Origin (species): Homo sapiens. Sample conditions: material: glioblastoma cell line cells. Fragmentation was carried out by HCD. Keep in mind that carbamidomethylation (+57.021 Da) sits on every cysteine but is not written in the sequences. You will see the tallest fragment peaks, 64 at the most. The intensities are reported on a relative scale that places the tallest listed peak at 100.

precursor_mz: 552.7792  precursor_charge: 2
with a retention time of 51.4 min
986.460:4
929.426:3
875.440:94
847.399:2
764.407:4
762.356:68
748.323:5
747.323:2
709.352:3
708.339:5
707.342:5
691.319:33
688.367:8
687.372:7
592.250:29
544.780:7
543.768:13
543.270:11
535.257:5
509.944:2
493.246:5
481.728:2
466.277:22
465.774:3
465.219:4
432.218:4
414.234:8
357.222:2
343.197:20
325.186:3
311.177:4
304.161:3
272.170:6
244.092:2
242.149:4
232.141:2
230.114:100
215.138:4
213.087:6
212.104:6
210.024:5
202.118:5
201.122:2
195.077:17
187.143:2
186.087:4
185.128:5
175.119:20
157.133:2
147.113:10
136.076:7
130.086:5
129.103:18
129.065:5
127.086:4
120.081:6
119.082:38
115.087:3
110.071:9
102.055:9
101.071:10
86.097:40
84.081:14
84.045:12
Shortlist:
1) TQLAVCQQ[+0.9840]R, probability 95%
2) TQLAVCQ[+0.9840]QR, probability 5%
Monoisotopic mass: 1103.5393 Da
Precursor error: +4.1 ppm
Backbone bonds with an ion: 7 of 8
Source protein: Peptidyl-prolyl cis-trans isomerase FKBP4 (FKBP4, Q02790)
Residues: 391-399
Neutral mass: 1103.544 Da
Order not fixed by the main ion series: T1-Q2
Matched peaks (top candidate):
986.460:4 unknown
929.426:3 unknown
875.440:94 y7
847.399:2 unknown
764.407:4 unknown
762.356:68 y6
748.323:5 unknown
747.323:2 unknown
709.352:3 unknown
708.339:5 unknown
707.342:5 unknown
691.319:33 y5
688.367:8 unknown
687.372:7 unknown
592.250:29 y4
544.780:7 unknown
543.768:13 precursor-H2O(2+)
543.270:11 unknown
535.257:5 unknown
509.944:2 unknown
493.246:5 unknown
481.728:2 unknown
466.277:22 unknown
465.774:3 unknown
465.219:4 unknown
432.218:4 y3
414.234:8 b4
357.222:2 unknown
343.197:20 b3
325.186:3 b3-H2O
311.177:4 unknown
304.161:3 y2
272.170:6 unknown
244.092:2 unknown
242.149:4 internal-QL
232.141:2 unknown
230.114:100 b2
215.138:4 unknown
213.087:6 b2-NH3
212.104:6 b2-H2O
210.024:5 unknown
202.118:5 a2
201.122:2 unknown
195.077:17 unknown
187.143:2 unknown
186.087:4 unknown
185.128:5 internal-LA
175.119:20 y1
157.133:2 internal-LA-CO
147.113:10 unknown
136.076:7 unknown
130.086:5 unknown
129.103:18 unknown
129.065:5 unknown
127.086:4 unknown
120.081:6 unknown
119.082:38 unknown
115.087:3 unknown
110.071:9 unknown
102.055:9 unknown
101.071:10 Q immonium
86.097:40 L/I immonium
84.081:14 unknown
84.045:12 Q-NH3 immonium